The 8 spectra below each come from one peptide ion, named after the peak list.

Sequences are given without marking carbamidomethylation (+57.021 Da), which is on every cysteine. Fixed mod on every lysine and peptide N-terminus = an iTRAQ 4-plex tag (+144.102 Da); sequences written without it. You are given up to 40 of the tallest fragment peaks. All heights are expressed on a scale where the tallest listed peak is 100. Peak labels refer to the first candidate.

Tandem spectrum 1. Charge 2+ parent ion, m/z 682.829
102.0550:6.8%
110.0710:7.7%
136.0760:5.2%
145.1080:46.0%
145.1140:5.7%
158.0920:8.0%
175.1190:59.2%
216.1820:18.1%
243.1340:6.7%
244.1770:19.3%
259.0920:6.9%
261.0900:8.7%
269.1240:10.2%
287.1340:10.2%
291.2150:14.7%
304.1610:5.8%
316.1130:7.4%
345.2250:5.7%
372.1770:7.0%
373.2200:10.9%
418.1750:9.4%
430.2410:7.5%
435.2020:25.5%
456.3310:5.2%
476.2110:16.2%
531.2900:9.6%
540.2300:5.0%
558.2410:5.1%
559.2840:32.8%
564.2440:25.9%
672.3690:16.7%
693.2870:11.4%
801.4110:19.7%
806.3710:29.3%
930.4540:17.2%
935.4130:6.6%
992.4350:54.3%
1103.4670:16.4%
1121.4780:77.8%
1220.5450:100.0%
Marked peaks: 175.1190 y(1) +R | 304.1610 y(2) +E | 435.2020 y(3) +M | 564.2440 y(4) +E | 693.2870 y(5) +E | 806.3710 y(6) +L | 935.4130 y(7) +E | 992.4350 y(8) +G | 1121.4780 y(9) +E | 244.1770 b(1) +V | 373.2200 b(2) +E | 430.2410 b(3) +G | 559.2840 b(4) +E | 672.3690 b(5) +L | 801.4110 b(6) +E | 930.4540 b(7) +E | 158.0920 y(1)-NH3 | 287.1340 y(2)-NH3 | 418.1750 y(3)-NH3 | 1103.4670 y(9)-H2O | 216.1820 a(1) | 345.2250 a(2) | 531.2900 a(4) | 243.1340 internal EL | 259.0920 internal EE | 261.0900 internal EM | 316.1130 internal EGE | 372.1770 internal ELE | 102.0550 E immonium | 145.1080 whole tag
Top candidate: VEGELEEMER
Match confidence: 0.99
Taxon: Mus musculus
Order not shown by the fragments: none

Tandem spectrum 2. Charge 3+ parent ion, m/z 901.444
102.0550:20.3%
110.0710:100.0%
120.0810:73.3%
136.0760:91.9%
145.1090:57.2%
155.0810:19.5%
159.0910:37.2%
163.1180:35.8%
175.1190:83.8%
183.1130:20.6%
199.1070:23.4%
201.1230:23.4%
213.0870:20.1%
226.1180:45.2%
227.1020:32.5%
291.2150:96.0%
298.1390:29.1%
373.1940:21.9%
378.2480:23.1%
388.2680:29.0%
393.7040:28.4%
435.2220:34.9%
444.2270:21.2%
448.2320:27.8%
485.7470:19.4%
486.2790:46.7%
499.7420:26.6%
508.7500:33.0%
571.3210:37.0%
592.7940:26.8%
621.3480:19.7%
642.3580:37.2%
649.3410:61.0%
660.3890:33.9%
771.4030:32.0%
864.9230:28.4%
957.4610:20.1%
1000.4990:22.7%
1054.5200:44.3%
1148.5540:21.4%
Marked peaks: 175.1190 y(1) +R | 957.4610 y(7) | 1054.5200 y(8) +P | 373.1940 b(3) +GGN | 486.2790 b(4) +L | 649.3410 b(5) +Y | 393.7040 b(6)^2 +H | 444.2270 b(7)^2 +T | 508.7500 b(8)^2 +E | 435.2220 b(7)-H2O^2 | 499.7420 b(8)-H2O^2 | 592.7940 b(10)-H2O^2 | 864.9230 b(15)-NH3^2 | 621.3480 a(5) | 183.1130 internal SL-H2O | 199.1070 internal PT | 201.1230 internal SL | 227.1020 internal EP | 102.0550 E immonium | 110.0710 H immonium | 120.0810 F immonium | 136.0760 Y immonium | 145.1090 whole tag
Top candidate: GGNLYHTEVSLFGEPTEFEYLR
Match confidence: 0.90
Taxon: Mus musculus
Order not shown by the fragments: G1-N3, V9-E14, T16-L21

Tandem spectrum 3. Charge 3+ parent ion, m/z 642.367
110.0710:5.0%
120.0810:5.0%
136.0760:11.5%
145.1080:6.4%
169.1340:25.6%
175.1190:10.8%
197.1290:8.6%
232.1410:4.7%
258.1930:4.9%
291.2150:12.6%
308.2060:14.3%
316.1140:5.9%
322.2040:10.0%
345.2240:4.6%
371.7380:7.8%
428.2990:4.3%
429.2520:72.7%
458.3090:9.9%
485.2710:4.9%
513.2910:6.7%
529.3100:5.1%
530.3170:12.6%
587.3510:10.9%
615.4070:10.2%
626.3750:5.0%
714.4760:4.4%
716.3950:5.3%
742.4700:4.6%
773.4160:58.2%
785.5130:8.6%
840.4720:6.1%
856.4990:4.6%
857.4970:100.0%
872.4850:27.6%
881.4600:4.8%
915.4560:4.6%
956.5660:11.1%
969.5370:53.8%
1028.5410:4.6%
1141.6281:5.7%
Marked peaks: 175.1190 y(1) +R | 232.1410 y(2) +G | 345.2240 y(3) +L | 458.3090 y(4) +L | 587.3510 y(5) +E | 716.3950 y(6) +E | 773.4160 y(7) +G | 872.4850 y(8) +V | 969.5370 y(9) +P | 485.2710 y(9)^2 | 530.3170 b(4) | 322.2040 b(5)^2 +I | 742.4700 b(6) +V | 371.7380 b(6)^2 | 857.4970 b(7) +D | 429.2520 b(7)^2 | 956.5660 b(8) +V | 513.2910 b(4)-NH3 | 626.3750 b(5)-NH3 | 840.4720 b(7)-NH3 | 714.4760 a(6) | 169.1340 internal VP-CO | 197.1290 internal VP | 316.1140 internal GEE | 145.1080 whole tag
Top candidate: RTGAIVDVPVGEELLGR
Match confidence: 0.99
Taxon: Mus musculus
Order not shown by the fragments: R1-A4

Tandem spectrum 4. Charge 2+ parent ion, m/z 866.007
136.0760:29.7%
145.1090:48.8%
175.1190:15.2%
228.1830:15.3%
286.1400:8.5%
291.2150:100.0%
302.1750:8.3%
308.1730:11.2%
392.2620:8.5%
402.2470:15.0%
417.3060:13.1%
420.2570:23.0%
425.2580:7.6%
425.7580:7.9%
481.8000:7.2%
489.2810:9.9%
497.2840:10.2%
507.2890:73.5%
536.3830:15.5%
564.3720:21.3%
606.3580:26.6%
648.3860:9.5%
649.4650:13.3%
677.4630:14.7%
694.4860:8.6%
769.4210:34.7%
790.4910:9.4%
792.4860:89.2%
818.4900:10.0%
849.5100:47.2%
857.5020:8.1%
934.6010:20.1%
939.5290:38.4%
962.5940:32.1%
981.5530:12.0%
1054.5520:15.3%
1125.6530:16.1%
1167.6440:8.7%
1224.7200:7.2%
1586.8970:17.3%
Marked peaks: 291.2150 y(1) +K | 420.2570 y(2) +E | 507.2890 y(3) +S | 606.3580 y(4) +V | 769.4210 y(5) +Y | 939.5290 y(7) +GI | 1054.5520 y(8) +D | 1167.6440 y(9) +L | 417.3060 b(1) +K | 564.3720 b(2) +F | 677.4630 b(3) +L | 792.4860 b(4) +D | 849.5100 b(5) +G | 425.2580 b(5)^2 | 962.5940 b(6) +I | 481.8000 b(6)^2 | 1125.6530 b(7) +Y | 1224.7200 b(8) +V | 402.2470 y(2)-H2O | 489.2810 y(3)-H2O | 536.3830 a(2) | 649.4650 a(3) | 934.6010 a(6) | 857.5020 p-NH3^2 | 286.1400 internal LDG | 136.0760 Y immonium | 145.1090 whole tag | 425.7580 b(5)^2 iso1
Top candidate: KFLDGIYVSEK
Match confidence: 0.99
Order not shown by the fragments: none

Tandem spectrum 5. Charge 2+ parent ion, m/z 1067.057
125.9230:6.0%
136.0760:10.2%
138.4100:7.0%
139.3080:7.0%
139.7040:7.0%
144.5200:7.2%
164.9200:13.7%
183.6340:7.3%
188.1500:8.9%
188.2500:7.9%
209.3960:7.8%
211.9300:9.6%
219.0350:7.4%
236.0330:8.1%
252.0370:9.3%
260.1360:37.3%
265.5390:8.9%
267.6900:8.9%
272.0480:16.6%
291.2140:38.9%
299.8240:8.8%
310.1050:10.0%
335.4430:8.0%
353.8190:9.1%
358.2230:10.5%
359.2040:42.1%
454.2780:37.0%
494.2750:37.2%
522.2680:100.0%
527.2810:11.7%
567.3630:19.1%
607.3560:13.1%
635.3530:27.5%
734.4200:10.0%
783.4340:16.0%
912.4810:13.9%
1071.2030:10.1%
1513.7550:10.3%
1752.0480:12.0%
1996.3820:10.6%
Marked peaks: 291.2140 y(1) +K | 454.2780 y(2) +Y | 567.3630 y(3) +L | 783.4340 y(5) +TD | 912.4810 y(6) +E | 260.1360 b(1) +D | 359.2040 b(2) +V | 522.2680 b(3) +Y | 635.3530 b(4) +I | 734.4200 b(5) +V | 494.2750 a(3) | 607.3560 a(4) | 136.0760 Y immonium
Top candidate: DVYIVQDLMETDLYK
Match confidence: 0.99
Order not shown by the fragments: Q6-M9, T11-D12

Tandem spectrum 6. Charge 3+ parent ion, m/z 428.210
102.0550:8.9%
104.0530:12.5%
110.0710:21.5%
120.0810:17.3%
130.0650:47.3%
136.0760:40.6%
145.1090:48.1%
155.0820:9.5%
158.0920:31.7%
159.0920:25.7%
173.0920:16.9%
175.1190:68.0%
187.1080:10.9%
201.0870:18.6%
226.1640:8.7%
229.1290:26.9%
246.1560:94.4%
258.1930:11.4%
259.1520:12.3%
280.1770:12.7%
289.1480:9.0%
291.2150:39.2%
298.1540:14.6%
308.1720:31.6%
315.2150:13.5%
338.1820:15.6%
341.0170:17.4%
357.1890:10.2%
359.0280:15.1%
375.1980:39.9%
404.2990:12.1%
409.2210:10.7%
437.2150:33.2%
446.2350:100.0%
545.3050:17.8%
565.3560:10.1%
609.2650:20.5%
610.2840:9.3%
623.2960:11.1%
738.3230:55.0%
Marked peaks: 175.1190 y(1) +R | 246.1560 y(2) +A | 375.1980 y(3) +E | 446.2350 y(4) +A | 545.3050 y(5) +V | 308.1720 b(1) +Y | 437.2150 b(2) +E | 623.2960 b(3) +W | 738.3230 b(4) +D | 158.0920 y(1)-NH3 | 229.1290 y(2)-NH3 | 357.1890 y(3)-H2O | 280.1770 a(1) | 409.2210 a(2) | 173.0920 internal AE-CO | 201.0870 internal AE | 102.0550 E immonium | 136.0760 Y immonium | 159.0920 W immonium | 145.1090 whole tag
Top candidate: YEWDVAEAR
Match confidence: 0.99
Taxon: Mus musculus
Order not shown by the fragments: none

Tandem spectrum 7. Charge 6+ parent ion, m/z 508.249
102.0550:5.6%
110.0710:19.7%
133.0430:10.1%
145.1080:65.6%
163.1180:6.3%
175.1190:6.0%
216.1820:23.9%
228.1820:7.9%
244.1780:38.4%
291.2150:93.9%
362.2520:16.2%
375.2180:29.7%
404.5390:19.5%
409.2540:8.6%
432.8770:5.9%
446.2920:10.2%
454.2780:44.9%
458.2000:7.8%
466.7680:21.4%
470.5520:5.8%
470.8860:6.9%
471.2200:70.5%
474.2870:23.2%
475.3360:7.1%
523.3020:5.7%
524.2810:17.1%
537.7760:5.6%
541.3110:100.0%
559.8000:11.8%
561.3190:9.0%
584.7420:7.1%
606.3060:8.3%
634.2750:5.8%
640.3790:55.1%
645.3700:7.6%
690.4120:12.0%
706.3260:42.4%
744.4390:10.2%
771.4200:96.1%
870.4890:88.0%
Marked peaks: 291.2150 y(1) +K | 362.2520 y(2) +A | 475.3360 y(3) +L | 409.2540 y(6)^2 +RAD | 466.7680 y(7)^2 +D | 524.2810 y(8)^2 +D | 559.8000 y(9)^2 +A | 244.1780 b(1) +V | 432.8770 b(8)^3 | 706.3260 b(9)^2 +D | 471.2200 b(9)^3 | 216.1820 a(1) | 458.2000 internal ADDR | 102.0550 E immonium | 110.0710 H immonium | 133.0430 C(cam) immonium | 145.1080 whole tag
Top candidate: VHKECCHGDLLECADDRADLAK
Match confidence: 0.90
Taxon: Bos taurus
Order not shown by the fragments: H2-G8, L10-C13, R17-D19

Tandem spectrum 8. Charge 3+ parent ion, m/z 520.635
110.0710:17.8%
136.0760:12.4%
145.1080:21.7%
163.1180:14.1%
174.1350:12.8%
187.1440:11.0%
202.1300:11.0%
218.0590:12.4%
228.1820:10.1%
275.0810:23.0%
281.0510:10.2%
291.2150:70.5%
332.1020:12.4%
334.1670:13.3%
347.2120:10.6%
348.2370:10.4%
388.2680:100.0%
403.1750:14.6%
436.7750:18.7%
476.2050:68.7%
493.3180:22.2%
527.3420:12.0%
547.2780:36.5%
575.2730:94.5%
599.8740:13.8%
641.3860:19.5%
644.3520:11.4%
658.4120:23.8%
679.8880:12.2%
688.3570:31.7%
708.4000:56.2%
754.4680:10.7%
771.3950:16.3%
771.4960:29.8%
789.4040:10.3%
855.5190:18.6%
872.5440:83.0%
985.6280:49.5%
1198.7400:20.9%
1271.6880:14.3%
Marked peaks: 291.2150 y(1) +K | 388.2680 y(2) +P | 658.4120 y(4) +NR | 771.4960 y(5) +L | 872.5440 y(6) +T | 436.7750 y(6)^2 | 985.6280 y(7) +I | 493.3180 y(7)^2 | 1198.7400 y(10) +GGV | 599.8740 y(10)^2 | 679.8880 y(11)^2 +C | 202.1300 b(1) +G | 476.2050 b(4) +CGG | 575.2730 b(5) +V | 688.3570 b(6) +I | 789.4040 b(7) +T | 527.3420 y(3)-NH3 | 641.3860 y(4)-NH3 | 754.4680 y(5)-NH3 | 855.5190 y(6)-NH3 | 771.3950 b(7)-H2O | 174.1350 a(1) | 334.1670 a(2) | 547.2780 a(5) | 218.0590 internal CG | 275.0810 internal CGG | 145.1080 whole tag
Top candidate: GCGGVITLNRPK
Match confidence: 0.99
Taxon: Mus musculus
Order not shown by the fragments: N9-R10

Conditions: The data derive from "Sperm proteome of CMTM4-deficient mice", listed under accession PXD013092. The biological material was derived from Mus musculus. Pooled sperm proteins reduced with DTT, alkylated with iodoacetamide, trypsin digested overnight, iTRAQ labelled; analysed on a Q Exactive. Sample conditions: material: sperm; itraq mix: Cmtm4 knockout and wild type. Protease for the digest: trypsin. The peptides were measured on Q Exactive.